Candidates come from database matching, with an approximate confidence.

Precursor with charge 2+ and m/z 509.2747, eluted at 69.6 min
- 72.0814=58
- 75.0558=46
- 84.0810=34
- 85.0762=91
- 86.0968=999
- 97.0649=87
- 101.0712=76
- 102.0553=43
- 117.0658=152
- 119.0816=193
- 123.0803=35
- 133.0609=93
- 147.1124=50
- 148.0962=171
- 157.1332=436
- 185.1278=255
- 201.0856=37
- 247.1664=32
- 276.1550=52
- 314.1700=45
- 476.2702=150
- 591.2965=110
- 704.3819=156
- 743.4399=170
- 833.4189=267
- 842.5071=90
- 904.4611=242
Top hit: LAELDSLEK (prob. 0.99)
Chemical formula: C44H76N10O17 | Matched intensity: 69% | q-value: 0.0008 | Protein: Uncharacterized protein (CHLRE_17g720450v5, A0A2K3CQA7) | Taxon: Chlamydomonas reinhardtii | Neutral mass: 1016.535 Da | Order not fixed by the main ion series: S6-L7
Peak annotations:
immonium K-NH3 84.08
immonium L/I 86.10
immonium E 102.06
y1 147.11
a2 157.13
b2 185.13
internal AE 201.09
y2 276.16
b3 314.17
y4 476.27
y5 591.30
y6 704.38
y7 833.42
y8 904.46

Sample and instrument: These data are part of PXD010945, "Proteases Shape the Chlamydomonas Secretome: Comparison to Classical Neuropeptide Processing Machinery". The analysed material came from Chlamydomonas reinhardtii. Sample details: material: soluble secretome of mating gametes; extract: SDS-PAGE gel slice, tryptic digest. For digestion, trypsin was used. Measured on Orbitrap Fusion.